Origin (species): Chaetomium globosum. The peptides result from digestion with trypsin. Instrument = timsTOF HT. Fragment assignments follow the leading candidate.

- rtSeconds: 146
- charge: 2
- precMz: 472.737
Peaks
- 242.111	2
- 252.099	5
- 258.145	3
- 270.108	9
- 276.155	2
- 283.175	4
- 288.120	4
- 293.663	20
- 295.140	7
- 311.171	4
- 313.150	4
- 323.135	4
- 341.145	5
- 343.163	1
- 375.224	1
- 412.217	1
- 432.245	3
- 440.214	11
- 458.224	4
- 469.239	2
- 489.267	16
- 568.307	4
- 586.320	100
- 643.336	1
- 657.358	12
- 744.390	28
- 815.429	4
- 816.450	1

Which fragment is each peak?
* 276.155 = y2 +EK
* 375.224 = y3 +V
* 432.245 = y4 +G
* 489.267 = y5 +G
* 586.320 = y6 +P
* 293.663 = y6^2
* 657.358 = y7 +A
* 744.390 = y8 +S
* 815.429 = y9 +A
* 288.120 = b3 +EAS
* 258.145 = y2-H2O
* 568.307 = y6-H2O
* 270.108 = b3-H2O
* 341.145 = b4-H2O
* 311.171 = int. PGGV
* 313.150 = int. SAPG
* 343.163 = int. GGVE
* 440.214 = int. PGGVE

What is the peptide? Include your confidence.
EASAPGGVEK
Confidence: 0.99

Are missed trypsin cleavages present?
No site was missed.

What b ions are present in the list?
b3.

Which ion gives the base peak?
m/z 586.320 is identified as y6, representing the last 6 residues (PGGVEK), charge 1+.

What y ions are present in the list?
y2, y3, y4, y5, y6, y7, y8 and y9.